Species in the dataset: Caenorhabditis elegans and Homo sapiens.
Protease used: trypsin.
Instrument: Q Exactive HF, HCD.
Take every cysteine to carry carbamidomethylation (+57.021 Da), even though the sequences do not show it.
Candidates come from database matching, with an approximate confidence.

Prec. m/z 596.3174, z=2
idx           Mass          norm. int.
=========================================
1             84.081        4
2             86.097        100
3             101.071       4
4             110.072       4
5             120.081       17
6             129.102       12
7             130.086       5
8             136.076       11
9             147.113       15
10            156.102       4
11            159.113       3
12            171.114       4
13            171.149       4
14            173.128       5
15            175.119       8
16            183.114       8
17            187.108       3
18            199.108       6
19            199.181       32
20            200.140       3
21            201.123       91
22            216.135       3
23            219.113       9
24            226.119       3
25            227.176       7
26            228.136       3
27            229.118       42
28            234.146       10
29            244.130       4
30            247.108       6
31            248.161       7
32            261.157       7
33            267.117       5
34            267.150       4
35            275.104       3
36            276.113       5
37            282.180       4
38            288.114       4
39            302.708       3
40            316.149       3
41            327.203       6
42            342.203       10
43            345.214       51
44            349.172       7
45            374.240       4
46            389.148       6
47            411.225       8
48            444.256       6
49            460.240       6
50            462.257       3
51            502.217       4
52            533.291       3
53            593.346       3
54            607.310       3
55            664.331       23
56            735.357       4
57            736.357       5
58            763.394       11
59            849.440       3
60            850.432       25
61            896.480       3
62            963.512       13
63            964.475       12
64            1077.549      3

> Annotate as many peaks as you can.
mz,ion
147.113,y1 +K
248.161,y2 +T
345.214,y3 +P
460.240,y4 +D
607.310,y5 +F
664.331,y6 +G
763.394,y7 +V
850.432,y8 +S
963.512,y9 +I
229.118,b2 +DI
342.203,b3 +I
129.102,y1-H2O
130.086,y1-NH3
327.203,y3-H2O
411.225,b4-H2O
201.123,a2
159.113,internal SV-CO
171.114,internal PT-CO
187.108,internal SV
199.108,internal PT
199.181,internal II-CO
226.119,internal SVG-H2O
227.176,internal II
244.130,internal SVG
84.081,imm K-NH3
86.097,imm L/I
120.081,imm F

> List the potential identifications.
1. DIISVGFDPTK (prob. 99%)